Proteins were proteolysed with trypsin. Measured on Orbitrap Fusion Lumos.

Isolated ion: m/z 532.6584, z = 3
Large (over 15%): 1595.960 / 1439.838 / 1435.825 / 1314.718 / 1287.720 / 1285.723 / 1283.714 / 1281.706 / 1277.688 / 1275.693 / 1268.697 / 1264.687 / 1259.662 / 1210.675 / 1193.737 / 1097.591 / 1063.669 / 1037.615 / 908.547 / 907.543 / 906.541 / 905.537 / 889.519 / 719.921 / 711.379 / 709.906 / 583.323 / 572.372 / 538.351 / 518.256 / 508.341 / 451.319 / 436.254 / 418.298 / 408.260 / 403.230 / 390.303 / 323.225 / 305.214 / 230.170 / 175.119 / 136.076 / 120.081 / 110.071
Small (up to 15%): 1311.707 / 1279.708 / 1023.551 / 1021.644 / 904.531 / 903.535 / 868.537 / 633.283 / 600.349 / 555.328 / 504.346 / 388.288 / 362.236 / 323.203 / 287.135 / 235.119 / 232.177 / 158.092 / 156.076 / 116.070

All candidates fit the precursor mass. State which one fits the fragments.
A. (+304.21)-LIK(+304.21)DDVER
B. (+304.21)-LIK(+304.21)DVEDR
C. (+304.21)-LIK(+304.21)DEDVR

Option A, (+304.21)-LIK(+304.21)DDVER. How many b and y ions does each candidate match? 6 for A, 4 for B and 4 for C.

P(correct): 99%
Peak annotations:
y1	175.119
y3	403.230
y4	518.256
y5	633.283
b1	418.298
b5	1193.737
y1-NH3	158.092
y2-NH3	287.135
a1	390.303
parent	1595.960
whole tag	305.214